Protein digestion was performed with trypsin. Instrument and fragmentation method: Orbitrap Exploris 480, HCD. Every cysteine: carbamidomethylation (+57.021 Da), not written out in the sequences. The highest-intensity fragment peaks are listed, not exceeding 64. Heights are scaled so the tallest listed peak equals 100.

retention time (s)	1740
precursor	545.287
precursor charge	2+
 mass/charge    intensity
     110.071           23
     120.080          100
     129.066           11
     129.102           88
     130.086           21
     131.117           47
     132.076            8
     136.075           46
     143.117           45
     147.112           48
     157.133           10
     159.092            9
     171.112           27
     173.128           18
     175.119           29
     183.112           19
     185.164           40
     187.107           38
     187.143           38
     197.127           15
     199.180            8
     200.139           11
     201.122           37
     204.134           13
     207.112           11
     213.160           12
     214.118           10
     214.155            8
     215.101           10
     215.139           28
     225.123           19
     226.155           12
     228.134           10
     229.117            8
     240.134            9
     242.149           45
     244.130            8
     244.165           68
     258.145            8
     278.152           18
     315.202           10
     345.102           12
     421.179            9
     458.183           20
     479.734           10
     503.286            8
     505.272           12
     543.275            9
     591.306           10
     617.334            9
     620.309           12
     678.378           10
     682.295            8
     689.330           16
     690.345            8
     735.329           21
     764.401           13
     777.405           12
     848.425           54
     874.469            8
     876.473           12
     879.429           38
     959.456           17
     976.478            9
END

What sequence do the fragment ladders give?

Precursor neutral mass is 1088.559 Da (m/z 545.287, charge state 2+).

Series: y; read from: C-terminus; start: water plus a proton (19.018):
y1 147.112: +128.094 = K
y2 278.152: +131.040 = M
y4 505.272: +227.120 = a gap that fits A + R, or L/I + N, or Q + V (order open)
y5 620.309: +115.037 = D
y6 735.329: +115.020 = D
y7 848.425: +113.096 = L/I
y8 976.478: +128.053 = Q
The gap from the last y ion to the whole peptide (MH+) is 113.09, which corresponds to L/I

So far the sequence reads LQLDD[227.120]MK, with masses in place of the unread parts. L stands for leucine or isoleucine, which have the same mass.

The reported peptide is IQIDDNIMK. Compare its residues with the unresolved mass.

- NI: calculated 227.127, observed 227.120
Peptide mass: 1088.554 Da (calculated).

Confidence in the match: 0.99
Marked peaks: 129.10: y1-H2O, 130.09: y1-NH3, 147.11: y1, 214.16: a2, 225.12: b2-NH3, 242.15: b2, 278.15: y2, 345.10: internal-DDN, 458.18: internal-IDDN, 479.73: y8-H2O(2+), 505.27: y4, 620.31: y5, 682.30: b6-NH3, 735.33: y6, 848.43: y7, 959.46: y8-NH3, 976.48: y8